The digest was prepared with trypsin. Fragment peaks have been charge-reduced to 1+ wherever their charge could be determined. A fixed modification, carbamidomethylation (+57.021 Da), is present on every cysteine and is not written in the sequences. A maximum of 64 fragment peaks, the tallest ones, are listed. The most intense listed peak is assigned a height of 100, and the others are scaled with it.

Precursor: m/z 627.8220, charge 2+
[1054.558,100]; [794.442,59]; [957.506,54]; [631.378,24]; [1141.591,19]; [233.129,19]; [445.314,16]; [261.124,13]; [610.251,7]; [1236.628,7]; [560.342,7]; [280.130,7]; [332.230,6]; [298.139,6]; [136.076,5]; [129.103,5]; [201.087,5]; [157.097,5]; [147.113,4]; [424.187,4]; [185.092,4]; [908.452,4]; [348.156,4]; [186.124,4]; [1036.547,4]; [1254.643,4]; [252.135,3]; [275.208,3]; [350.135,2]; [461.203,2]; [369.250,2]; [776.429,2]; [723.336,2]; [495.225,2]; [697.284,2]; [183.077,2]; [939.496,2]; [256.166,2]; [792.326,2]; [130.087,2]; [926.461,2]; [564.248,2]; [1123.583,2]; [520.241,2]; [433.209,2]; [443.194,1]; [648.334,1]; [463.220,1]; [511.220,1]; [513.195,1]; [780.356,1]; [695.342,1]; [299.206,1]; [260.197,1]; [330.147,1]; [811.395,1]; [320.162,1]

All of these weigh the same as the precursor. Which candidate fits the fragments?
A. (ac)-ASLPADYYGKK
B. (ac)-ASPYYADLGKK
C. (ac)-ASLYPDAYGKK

Pick B, (ac)-ASPYYADLGKK. The b and y ion matches total 6 for A, 13 for B and 6 for C.

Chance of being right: 99%
Fragment assignments:
mz,ion
129.10,y(1)-18
130.09,y(1)-17
136.08,immonium Y
147.11,y(1)
157.10,int(SP-28)
183.08,b(2)-18
185.09,int(SP)
186.12,int(GK)
201.09,b(2)
233.13,int(PY-28)
261.12,int(PY)
275.21,y(2)
280.13,b(3)-18
298.14,b(3)
299.21,int(LGK)
330.15,int(SPY-18)
332.23,y(3)
348.16,int(SPY)
350.14,int(YAD)
424.19,int(PYY)
433.21,a(4)
443.19,b(4)-18
445.31,y(4)
461.20,b(4)
463.22,int(YADL)
495.23,int(PYYA)
511.22,int(SPYY)
560.34,y(5)
610.25,int(PYYAD)
631.38,y(6)
723.34,int(PYYADL)
776.43,y(7)-18
792.33,b(7)-18
794.44,y(7)
939.50,y(8)-18
957.51,y(8)
1036.55,y(9)-18
1054.56,y(9)
1123.58,y(10)-18
1141.59,y(10)
1254.64,precursor